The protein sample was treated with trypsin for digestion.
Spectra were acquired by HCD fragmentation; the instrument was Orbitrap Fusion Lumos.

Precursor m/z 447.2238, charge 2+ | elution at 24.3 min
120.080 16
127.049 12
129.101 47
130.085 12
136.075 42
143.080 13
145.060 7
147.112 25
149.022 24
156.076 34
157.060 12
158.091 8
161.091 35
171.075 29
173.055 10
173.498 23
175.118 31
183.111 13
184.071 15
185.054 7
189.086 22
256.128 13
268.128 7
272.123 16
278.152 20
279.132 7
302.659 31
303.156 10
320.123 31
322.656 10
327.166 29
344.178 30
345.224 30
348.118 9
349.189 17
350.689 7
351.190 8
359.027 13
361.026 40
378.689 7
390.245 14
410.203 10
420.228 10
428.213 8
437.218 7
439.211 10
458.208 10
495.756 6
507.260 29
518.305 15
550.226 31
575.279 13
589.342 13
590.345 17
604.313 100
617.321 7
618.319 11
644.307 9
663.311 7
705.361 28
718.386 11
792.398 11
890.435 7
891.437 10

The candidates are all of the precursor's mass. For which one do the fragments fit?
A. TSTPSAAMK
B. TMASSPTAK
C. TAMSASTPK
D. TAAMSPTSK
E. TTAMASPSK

A = TSTPSAAMK. Matching the b and y ions to the spectrum gives 10 for A, 2 for B, 2 for C, 2 for D and 2 for E.

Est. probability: 99%
Fragment ions: y1-H2O (129.10), y1-NH3 (130.09), y1 (147.11), a2 (161.09), b2-H2O (171.08), b2 (189.09), int(PSA) (256.13), b3-H2O (272.12), y2 (278.15), y6++ (302.66), int(PSAA) (327.17), y7-H2O++ (344.18), y3 (349.19), y4 (420.23), int(PSAAM) (458.21), y5 (507.26), y6 (604.31), y7 (705.36), y8 (792.40)